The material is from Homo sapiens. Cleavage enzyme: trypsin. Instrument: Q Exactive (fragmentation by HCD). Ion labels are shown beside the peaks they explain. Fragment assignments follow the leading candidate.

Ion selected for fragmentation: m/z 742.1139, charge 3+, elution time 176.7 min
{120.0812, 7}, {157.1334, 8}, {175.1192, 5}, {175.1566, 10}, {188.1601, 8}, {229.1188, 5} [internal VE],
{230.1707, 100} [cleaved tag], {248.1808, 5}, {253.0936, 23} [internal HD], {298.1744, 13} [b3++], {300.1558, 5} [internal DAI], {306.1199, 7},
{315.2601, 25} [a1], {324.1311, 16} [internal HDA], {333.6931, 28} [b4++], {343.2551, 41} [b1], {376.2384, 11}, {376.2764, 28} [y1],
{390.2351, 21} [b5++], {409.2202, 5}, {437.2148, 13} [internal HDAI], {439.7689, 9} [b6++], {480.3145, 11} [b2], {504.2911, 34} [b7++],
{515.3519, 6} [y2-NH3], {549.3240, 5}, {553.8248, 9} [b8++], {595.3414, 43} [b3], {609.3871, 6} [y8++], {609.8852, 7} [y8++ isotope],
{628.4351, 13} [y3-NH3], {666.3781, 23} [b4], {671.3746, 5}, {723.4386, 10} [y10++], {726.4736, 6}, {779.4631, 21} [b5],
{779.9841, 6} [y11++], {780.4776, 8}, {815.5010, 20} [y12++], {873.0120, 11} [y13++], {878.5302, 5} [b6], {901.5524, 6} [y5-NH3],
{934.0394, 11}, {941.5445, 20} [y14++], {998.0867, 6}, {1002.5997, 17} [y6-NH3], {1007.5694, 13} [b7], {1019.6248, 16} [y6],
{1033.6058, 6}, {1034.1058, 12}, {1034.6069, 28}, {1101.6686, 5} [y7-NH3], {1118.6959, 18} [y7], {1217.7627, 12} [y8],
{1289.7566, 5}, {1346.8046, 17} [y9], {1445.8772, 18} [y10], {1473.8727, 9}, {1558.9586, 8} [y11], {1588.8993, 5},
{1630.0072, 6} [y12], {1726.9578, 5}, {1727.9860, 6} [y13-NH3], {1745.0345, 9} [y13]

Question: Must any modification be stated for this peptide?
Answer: Yes, the peptide has a TMT 6/10/11-plex tag on the N-terminus, carbamidomethylation on C11 and a TMT 6/10/11-plex tag on K15.

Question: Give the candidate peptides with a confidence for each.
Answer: (+229.16)-LHDAIVEVVTC(+57.02)LLRK(+229.16) 0.99